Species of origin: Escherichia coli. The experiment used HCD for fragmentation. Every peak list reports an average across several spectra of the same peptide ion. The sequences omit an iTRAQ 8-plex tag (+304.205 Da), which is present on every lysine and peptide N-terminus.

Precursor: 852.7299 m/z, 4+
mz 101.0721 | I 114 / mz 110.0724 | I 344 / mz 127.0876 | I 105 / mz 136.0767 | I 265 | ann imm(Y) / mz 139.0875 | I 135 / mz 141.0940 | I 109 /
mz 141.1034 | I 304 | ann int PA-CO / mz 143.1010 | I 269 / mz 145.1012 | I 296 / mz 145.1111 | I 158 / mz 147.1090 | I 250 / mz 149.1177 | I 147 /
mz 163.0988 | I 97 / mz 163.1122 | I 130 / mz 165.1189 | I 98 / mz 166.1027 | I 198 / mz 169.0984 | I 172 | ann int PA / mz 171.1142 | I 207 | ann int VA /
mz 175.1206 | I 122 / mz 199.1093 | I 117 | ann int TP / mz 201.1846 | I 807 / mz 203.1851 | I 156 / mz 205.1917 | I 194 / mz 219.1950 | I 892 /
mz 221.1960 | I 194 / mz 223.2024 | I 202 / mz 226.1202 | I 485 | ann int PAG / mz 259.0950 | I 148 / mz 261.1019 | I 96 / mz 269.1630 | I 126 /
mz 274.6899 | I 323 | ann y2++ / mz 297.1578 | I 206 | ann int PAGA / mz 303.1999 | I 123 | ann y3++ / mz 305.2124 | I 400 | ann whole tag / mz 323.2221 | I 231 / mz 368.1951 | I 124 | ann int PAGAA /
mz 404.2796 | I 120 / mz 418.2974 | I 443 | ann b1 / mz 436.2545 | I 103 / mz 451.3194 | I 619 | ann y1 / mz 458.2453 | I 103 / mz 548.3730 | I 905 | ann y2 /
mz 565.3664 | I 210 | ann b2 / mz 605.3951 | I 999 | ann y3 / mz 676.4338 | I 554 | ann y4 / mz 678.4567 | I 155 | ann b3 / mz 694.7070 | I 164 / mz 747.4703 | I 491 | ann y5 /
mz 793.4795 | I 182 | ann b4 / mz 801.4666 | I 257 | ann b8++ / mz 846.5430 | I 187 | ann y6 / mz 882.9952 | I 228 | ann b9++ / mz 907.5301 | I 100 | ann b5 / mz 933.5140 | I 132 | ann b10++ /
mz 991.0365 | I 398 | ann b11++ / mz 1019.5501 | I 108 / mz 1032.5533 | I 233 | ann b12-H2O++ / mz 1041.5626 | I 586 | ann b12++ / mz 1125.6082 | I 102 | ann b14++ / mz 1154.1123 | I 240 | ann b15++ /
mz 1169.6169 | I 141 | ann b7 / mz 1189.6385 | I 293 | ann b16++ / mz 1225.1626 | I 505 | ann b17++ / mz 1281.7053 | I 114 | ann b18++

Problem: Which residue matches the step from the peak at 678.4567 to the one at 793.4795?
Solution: The two peaks differ by 115.0228; this matches aspartate (D), residue mass 115.0269.

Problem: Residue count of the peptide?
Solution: 24 residues long.

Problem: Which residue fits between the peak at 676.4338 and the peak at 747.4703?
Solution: The residue matching the gap of 71.0365 is alanine (A), residue mass 71.0371.

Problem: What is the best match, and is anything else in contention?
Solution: LFIDNFDKYTDTPAGAALVAAGPK
How sure: 99%

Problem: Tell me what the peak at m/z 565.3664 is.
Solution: m/z 565.3664 corresponds to b2, i.e. the first 2 residues (LF), charge 1+.

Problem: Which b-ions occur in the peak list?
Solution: b1, b2, b3, b4, b5, b7, b8, b9, b10, b11, b12, b14, b15, b16, b17 and b18.

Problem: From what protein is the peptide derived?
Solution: Phosphoenolpyruvate carboxykinase (ATP) (pckA, P22259), residues 516 to 539.